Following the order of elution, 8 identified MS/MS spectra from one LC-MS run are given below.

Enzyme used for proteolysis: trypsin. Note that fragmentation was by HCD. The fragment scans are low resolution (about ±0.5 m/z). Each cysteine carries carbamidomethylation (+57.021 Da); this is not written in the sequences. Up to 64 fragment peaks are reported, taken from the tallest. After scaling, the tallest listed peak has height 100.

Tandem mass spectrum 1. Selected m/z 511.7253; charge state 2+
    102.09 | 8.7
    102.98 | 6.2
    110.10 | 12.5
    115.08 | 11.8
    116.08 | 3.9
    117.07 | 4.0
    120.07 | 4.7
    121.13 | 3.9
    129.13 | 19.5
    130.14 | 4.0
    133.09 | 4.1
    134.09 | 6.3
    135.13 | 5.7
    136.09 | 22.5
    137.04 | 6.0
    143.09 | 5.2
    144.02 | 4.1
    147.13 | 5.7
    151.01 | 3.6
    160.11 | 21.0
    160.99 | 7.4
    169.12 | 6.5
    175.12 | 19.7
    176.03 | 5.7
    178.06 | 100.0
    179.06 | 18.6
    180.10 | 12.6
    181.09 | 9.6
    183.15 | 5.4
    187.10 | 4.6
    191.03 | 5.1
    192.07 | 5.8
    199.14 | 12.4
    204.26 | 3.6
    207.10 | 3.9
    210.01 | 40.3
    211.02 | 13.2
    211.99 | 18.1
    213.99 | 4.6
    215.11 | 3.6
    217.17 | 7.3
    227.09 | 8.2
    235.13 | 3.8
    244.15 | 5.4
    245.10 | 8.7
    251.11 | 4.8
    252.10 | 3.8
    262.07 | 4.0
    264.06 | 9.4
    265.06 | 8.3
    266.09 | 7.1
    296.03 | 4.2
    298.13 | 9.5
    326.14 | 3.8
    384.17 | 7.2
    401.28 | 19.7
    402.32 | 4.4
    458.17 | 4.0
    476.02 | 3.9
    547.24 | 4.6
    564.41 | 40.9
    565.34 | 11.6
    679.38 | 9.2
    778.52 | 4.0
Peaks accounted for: 175.12 is y(1); 401.28 is y(3); 564.41 is y(4); 679.38 is y(5); 778.52 is y(6); 245.10 is b(2); 227.09 is b(2)-18; 326.14 is b(3)-18; 102.09 is a(1); 217.17 is a(2); 136.09 is immonium Y; 402.32 is y(3) M+1; 565.34 is y(4) M+1
Leading candidate: EDVDYPER
Posterior probability: 0.99
Bond coverage: 5 of 7 | Neutral mass: 1021.436 Da

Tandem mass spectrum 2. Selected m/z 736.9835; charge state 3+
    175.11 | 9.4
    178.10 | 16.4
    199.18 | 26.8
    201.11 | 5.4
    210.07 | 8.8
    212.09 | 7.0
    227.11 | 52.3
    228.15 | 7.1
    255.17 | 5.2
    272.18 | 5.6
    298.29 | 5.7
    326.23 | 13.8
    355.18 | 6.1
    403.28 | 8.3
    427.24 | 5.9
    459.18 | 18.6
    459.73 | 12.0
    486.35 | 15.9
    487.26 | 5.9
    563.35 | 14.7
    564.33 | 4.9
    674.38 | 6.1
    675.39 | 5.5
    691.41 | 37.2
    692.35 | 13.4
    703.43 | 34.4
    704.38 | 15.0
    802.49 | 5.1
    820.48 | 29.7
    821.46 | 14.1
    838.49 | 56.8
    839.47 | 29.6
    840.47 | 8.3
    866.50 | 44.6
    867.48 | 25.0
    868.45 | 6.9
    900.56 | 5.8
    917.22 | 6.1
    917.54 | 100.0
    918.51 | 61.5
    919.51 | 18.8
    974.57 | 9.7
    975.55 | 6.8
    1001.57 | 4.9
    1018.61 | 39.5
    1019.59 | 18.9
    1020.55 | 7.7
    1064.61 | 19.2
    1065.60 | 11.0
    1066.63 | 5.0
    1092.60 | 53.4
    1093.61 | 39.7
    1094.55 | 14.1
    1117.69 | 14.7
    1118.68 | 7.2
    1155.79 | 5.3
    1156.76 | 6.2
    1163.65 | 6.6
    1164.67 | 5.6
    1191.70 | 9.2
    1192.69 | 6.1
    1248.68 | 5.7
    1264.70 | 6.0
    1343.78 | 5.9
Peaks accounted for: 175.11 is y(1); 403.28 is y(3); 563.35 is y(4); 691.41 is y(5); 820.48 is y(6); 917.54 is y(7); 1018.61 is y(8); 1117.69 is y(9); 1343.78 is y(11); 486.35 is b(4); 703.43 is b(6); 866.50 is b(7); 1092.60 is b(9); 1191.70 is b(10); 674.38 is y(5)-17; 802.49 is y(6)-18; 900.56 is y(7)-17; 1001.57 is y(8)-17; 255.17 is b(2)-17; 838.49 is a(7); 1064.61 is a(9); 487.26 is b(4) M+1; 564.33 is y(4) M+1; 692.35 is y(5) M+1; 704.38 is b(6) M+1; 821.46 is y(6) M+1; 867.48 is b(7) M+1; 918.51 is y(7) M+1; 1019.59 is y(8) M+1; 1093.61 is b(9) M+1; 1118.68 is y(9) M+1; 1192.69 is b(10) M+1
Leading candidate: DRVDCGYPEVTPEQCNNR
Posterior probability: 0.99
Bond coverage: 11 of 17 | Neutral mass: 2207.929 Da

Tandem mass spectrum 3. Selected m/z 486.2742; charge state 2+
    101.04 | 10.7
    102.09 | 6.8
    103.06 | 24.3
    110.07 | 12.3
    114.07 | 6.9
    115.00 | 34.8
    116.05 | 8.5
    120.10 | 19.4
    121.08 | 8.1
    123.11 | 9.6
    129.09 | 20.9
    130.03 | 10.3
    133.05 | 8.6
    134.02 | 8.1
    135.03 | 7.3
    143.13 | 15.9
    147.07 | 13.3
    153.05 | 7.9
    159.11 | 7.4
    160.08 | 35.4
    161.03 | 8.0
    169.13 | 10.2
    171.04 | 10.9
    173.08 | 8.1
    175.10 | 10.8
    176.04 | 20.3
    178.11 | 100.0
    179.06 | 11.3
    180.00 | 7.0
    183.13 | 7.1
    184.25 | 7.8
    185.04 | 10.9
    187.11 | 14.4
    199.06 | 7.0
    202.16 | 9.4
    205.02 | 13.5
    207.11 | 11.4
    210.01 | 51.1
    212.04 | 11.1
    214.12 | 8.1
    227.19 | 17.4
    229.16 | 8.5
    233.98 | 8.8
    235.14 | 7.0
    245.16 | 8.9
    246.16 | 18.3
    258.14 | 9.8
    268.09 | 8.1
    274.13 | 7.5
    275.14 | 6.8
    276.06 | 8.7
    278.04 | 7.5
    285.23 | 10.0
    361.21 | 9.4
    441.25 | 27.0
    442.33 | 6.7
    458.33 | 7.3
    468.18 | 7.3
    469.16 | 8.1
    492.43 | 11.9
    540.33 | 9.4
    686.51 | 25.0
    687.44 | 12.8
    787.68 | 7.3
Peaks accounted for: 147.07 is y(1); 246.16 is y(2); 361.21 is y(3); 686.51 is y(6); 187.11 is b(2); 129.09 is y(1)-18; 229.16 is y(2)-17; 169.13 is b(2)-18; 268.09 is b(3)-18; 159.11 is a(2); 258.14 is a(3); 687.44 is y(6) M+1
Leading candidate: VSVPEVDVK
Posterior probability: 0.90
Bond coverage: 5 of 8 | Neutral mass: 970.534 Da

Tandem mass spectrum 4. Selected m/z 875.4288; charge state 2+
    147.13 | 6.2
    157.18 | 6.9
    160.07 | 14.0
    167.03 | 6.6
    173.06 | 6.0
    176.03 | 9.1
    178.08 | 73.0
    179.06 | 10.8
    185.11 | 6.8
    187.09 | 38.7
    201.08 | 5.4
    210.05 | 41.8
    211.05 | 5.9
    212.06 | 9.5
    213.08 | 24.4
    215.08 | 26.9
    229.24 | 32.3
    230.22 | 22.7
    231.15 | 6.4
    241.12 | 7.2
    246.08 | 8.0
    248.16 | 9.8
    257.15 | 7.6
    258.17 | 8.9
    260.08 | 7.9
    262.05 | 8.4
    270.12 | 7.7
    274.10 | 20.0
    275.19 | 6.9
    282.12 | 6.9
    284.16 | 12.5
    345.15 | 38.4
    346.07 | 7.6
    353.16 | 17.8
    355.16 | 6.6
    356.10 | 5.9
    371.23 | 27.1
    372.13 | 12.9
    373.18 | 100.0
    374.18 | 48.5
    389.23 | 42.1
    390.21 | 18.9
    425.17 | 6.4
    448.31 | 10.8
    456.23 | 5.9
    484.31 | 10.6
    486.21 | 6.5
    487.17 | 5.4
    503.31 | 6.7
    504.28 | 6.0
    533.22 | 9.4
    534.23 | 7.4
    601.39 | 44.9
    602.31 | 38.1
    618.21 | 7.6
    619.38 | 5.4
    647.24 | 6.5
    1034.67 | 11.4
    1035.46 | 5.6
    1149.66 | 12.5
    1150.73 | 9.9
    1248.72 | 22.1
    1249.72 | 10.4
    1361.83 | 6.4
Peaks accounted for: 147.13 is y(1); 248.16 is y(2); 448.31 is y(4); 1034.67 is y(9); 1149.66 is y(10); 1248.72 is y(11); 1361.83 is y(12); 215.08 is b(2); 389.23 is b(4); 601.39 is b(6); 284.16 is b(3)-18; 371.23 is b(4)-18; 484.31 is b(5)-18; 187.09 is a(2); 274.10 is a(3); 1150.73 is y(10) M+1; 1249.72 is y(11) M+1
Leading candidate: DVSSIVDSNQQESITK
Posterior probability: 0.99
Bond coverage: 8 of 15 | Neutral mass: 1748.843 Da

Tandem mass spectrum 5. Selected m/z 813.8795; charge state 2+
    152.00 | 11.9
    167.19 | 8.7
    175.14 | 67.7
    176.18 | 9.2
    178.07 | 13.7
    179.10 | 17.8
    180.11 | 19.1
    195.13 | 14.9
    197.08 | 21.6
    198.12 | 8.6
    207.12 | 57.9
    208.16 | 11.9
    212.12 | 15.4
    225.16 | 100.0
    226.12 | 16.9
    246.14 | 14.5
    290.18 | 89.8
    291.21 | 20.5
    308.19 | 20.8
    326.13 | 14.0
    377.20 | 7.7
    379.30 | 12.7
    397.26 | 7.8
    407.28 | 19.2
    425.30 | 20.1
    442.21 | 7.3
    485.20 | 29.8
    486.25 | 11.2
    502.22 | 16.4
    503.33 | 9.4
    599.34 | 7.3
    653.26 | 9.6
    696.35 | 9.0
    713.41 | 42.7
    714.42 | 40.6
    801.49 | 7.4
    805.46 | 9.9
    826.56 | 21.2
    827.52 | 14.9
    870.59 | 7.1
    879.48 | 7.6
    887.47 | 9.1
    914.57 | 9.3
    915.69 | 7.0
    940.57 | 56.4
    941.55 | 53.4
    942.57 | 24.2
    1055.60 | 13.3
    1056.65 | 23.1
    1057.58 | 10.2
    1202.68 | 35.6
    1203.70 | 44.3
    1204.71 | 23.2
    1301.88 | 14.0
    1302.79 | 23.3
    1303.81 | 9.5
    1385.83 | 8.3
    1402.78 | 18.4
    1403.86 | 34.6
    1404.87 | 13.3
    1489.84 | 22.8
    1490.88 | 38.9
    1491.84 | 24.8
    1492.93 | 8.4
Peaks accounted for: 175.14 is y(1); 290.18 is y(2); 502.22 is y(4); 713.41 is y(6); 826.56 is y(7); 940.57 is y(8); 1055.60 is y(9); 1202.68 is y(10); 1402.78 is y(12); 1489.84 is y(13); 225.16 is b(2); 326.13 is b(3); 425.30 is b(4); 801.49 is b(7); 914.57 is b(8); 485.20 is y(4)-17; 599.34 is y(5)-17; 696.35 is y(6)-17; 207.12 is b(2)-18; 308.19 is b(3)-18; 407.28 is b(4)-18; 197.08 is a(2); 397.26 is a(4); 486.25 is y(4)-17 M+1; 915.69 is b(8) M+1
Leading candidate: HSTVFDNLPNPDDR
Posterior probability: 0.99
Bond coverage: 11 of 13 | Neutral mass: 1625.744 Da

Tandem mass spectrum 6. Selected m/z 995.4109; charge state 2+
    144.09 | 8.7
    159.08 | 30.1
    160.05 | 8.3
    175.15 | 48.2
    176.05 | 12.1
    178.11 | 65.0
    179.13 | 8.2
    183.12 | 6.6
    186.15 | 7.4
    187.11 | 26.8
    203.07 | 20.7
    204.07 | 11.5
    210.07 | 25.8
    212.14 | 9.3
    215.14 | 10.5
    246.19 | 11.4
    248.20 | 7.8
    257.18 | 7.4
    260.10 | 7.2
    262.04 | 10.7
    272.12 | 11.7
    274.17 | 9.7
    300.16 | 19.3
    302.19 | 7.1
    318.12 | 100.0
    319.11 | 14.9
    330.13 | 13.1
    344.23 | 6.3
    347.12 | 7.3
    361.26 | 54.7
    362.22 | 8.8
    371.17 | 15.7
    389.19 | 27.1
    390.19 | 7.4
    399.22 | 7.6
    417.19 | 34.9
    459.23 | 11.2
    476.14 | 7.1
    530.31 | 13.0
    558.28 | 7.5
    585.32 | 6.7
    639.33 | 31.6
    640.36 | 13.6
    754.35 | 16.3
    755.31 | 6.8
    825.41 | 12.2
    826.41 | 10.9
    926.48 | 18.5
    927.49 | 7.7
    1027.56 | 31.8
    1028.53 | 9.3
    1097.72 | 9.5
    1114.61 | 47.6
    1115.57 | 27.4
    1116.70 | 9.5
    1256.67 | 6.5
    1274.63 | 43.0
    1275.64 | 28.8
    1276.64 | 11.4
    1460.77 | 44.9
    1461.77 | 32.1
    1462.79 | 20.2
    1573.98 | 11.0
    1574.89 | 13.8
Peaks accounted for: 361.26 is y(3); 476.14 is y(4); 639.33 is y(5); 754.35 is y(6); 825.41 is y(7); 926.48 is y(8); 1027.56 is y(9); 1114.61 is y(10); 1274.63 is y(11); 1460.77 is y(12); 203.07 is b(2); 318.12 is b(3); 417.19 is b(4); 530.31 is b(5); 272.12 is y(2)-18; 344.23 is y(3)-17; 459.23 is y(4)-17; 1256.67 is y(11)-18; 186.15 is b(2)-17; 300.16 is b(3)-18; 399.22 is b(4)-18; 389.19 is a(4); 175.15 is y(1) or a(2); 159.08 is immonium W; 362.22 is y(3) M+1; 640.36 is y(5) M+1; 755.31 is y(6) M+1; 927.49 is y(8) M+1; 1028.53 is y(9) M+1; 1115.57 is y(10) M+1; 1275.64 is y(11) M+1; 1461.77 is y(12) M+1
Leading candidate: SDDVLWCSTTADYDADR
Posterior probability: 0.99
Bond coverage: 13 of 16 | Neutral mass: 1988.807 Da

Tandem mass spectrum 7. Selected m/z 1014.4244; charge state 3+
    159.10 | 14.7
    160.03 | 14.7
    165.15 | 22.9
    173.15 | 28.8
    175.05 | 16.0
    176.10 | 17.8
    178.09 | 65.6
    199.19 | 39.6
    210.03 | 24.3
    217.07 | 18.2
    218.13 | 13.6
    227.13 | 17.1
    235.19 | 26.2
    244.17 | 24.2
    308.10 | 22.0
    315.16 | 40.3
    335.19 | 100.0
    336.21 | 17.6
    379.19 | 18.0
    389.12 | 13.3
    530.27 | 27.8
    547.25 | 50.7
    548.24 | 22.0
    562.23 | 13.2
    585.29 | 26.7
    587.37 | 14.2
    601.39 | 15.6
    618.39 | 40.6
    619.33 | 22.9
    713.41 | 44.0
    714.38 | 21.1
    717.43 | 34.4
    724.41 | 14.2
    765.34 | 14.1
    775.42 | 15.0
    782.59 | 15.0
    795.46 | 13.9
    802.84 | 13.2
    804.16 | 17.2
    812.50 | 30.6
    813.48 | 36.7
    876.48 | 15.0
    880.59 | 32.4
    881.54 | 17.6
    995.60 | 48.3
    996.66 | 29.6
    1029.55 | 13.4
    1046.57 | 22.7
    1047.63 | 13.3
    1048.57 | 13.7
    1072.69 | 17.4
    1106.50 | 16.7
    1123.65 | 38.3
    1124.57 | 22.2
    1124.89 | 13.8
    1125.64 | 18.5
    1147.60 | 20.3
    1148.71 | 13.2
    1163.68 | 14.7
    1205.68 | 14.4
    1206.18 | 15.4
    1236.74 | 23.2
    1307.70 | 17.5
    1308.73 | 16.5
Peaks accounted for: 335.19 is y(2); 547.25 is y(4); 618.39 is y(5); 717.43 is y(6); 880.59 is y(7); 995.60 is y(8); 1123.65 is y(9); 1236.74 is y(10); 1307.70 is y(11); 308.10 is b(2); 379.19 is b(3); 601.39 is y(5)-17; 1072.69 is b(19)-18^2+; 548.24 is y(4) M+1; 881.54 is y(7) M+1; 996.66 is y(8) M+1; 1124.57 is y(9) M+1; 1308.73 is y(11) M+1
Leading candidate: M[Oxidation]CADEECSHPISMAVALQDYVAPDCR
Posterior probability: 0.95
Bond coverage: 11 of 25 | Neutral mass: 3040.251 Da

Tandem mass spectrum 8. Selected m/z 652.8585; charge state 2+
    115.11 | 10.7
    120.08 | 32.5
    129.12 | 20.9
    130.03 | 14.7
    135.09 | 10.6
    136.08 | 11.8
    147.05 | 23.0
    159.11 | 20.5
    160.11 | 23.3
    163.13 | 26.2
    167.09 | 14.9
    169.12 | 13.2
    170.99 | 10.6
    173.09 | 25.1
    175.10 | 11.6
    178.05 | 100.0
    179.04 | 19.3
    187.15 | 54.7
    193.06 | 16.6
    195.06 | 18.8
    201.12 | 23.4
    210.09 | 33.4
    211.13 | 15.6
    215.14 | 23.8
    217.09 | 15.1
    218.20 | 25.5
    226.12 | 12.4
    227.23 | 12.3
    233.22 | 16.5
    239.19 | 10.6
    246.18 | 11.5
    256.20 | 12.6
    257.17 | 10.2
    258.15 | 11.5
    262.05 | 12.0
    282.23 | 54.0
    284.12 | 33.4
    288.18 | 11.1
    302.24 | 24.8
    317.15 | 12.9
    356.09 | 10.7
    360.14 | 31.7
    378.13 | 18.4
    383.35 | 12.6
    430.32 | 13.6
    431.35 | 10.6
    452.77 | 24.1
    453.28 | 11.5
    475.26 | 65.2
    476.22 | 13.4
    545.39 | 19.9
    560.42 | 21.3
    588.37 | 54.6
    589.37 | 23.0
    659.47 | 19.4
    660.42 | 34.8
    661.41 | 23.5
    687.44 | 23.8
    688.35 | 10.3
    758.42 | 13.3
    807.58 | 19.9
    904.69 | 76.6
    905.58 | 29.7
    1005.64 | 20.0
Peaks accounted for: 147.05 is y(1); 218.20 is y(2); 317.15 is y(3); 430.32 is y(4); 545.39 is y(5); 660.42 is y(6); 807.58 is y(7); 904.69 is y(8); 452.77 is y(8)^2+; 1005.64 is y(9); 187.15 is b(2); 129.12 is y(1)-18; 169.12 is b(2)-18; 282.23 is b(3)-18; 383.35 is b(4)-18; 159.11 is a(2); 120.08 is immonium F; 905.58 is y(8) M+1
Leading candidate: VSLTPFDDLVAK
Posterior probability: 0.99
Bond coverage: 10 of 11 | Neutral mass: 1303.702 Da